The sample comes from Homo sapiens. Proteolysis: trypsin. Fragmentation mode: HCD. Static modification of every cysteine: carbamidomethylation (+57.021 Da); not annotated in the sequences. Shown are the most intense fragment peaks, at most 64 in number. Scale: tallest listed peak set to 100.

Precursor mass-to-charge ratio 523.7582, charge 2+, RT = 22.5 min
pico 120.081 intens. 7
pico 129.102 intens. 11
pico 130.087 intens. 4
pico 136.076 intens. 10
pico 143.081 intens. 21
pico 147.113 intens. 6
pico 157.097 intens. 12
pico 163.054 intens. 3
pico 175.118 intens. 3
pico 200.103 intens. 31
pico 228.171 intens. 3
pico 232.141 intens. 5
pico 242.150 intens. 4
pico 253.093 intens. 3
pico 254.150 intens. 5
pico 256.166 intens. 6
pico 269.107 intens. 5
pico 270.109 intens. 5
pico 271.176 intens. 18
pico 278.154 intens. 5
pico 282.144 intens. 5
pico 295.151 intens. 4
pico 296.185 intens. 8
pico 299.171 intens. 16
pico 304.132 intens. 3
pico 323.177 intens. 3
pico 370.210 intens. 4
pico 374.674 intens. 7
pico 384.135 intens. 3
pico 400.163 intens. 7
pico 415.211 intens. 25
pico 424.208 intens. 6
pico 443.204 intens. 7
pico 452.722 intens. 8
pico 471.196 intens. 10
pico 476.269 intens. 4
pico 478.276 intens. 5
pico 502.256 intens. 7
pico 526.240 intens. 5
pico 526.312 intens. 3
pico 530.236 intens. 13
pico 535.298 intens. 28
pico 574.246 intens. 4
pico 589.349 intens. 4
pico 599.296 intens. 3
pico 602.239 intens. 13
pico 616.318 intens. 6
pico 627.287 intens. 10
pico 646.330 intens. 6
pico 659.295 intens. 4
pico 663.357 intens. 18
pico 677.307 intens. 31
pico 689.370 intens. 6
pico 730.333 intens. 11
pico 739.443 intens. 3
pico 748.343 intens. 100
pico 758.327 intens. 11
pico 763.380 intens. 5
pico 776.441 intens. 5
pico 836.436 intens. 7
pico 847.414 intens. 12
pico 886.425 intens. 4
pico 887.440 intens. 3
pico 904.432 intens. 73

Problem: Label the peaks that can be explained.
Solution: 147.113 = y1, 278.154 = y2, 415.211 = y3, 530.236 = y4, 677.307 = y5, 748.343 = y6, 374.674 = y6^2, 847.414 = y7, 424.208 = y7^2, 904.432 = y8, 452.722 = y8^2, 143.081 = b1, 200.103 = b2, 299.171 = b3, 370.210 = b4, 129.102 = y1-18, 130.087 = y1-17, 659.295 = y5-18, 730.333 = y6-18, 886.425 = y8-18, 271.176 = a3, 157.097 = int. GV, 253.093 = int. DH, 269.107 = int. HM, 384.135 = int. DHM, 400.163 = int. FDH, 471.196 = int. AFDH, 120.081 = F immonium

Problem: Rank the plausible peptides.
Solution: [Carbamyl]-VGVAFDHMK [firm, 99%]

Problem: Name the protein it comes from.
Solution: Zinc phosphodiesterase ELAC protein 2 (ELAC2, Q9BQ52), residues 743 to 751.